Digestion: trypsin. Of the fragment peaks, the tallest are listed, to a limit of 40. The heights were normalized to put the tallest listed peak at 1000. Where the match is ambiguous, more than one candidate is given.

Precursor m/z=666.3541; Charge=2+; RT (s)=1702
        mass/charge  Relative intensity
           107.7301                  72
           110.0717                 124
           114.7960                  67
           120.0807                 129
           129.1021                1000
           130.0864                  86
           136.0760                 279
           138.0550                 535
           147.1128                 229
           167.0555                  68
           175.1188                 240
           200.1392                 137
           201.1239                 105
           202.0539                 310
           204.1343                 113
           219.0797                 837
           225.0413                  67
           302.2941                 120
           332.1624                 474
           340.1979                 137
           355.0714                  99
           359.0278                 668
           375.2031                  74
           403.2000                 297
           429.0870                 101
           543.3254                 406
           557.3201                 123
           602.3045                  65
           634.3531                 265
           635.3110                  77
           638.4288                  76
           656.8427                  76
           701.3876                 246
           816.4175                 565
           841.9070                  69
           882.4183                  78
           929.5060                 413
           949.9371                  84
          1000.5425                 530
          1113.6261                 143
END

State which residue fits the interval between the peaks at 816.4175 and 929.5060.
Spacing 113.0885 -> leucine or isoleucine (L/I), residue mass 113.0841.

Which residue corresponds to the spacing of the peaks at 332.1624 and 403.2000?
Peak-to-peak difference 71.0376; matches alanine (A), residue mass 71.0371.

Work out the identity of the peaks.
129.1021,y1-H2O+
219.0797,b2+
816.4175,y8+
1000.5425,y10+
332.1624,b3+
929.5060,y9+
543.3254,y5+
403.2000,b4+
634.3531,precursor-CH4SO++
701.3876,y7+
147.1128,y1+
1113.6261,y11+
340.1979,int PNK
557.3201,y11++
204.1343,y2+
130.0864,y1-NH3+
375.2031,a4+

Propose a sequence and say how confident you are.
AM(+15.99)IALDGTPNKGK
Est. probability: 99%